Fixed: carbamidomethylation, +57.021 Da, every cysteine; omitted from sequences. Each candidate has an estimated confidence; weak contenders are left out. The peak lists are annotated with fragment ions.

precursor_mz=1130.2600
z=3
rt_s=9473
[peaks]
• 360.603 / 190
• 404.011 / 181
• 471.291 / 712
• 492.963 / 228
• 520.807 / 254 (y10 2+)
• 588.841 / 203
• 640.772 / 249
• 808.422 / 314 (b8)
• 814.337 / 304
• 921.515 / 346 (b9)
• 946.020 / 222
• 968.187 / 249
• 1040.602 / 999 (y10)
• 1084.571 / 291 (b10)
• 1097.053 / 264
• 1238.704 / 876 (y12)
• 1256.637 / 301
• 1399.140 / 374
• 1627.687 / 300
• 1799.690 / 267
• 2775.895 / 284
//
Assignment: SGISNHVLIYLTTTTAFDTDPTPAAQTILAQK
Certainty: toss-up
Alternatives: nothing close

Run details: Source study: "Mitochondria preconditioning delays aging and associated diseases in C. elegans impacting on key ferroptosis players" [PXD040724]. Sample from Caenorhabditis elegans. About 4000 worms per sample lysed with a TissueLyser II, in-solution tryptic digestion, micro-SPE clean-up, LC-MS/MS on a Q Exactive. Conditions of this sample: material: whole worms; extract: tryptic digest of worm lysate. The peptides result from digestion with trypsin. The mass spectrometer was Q Exactive.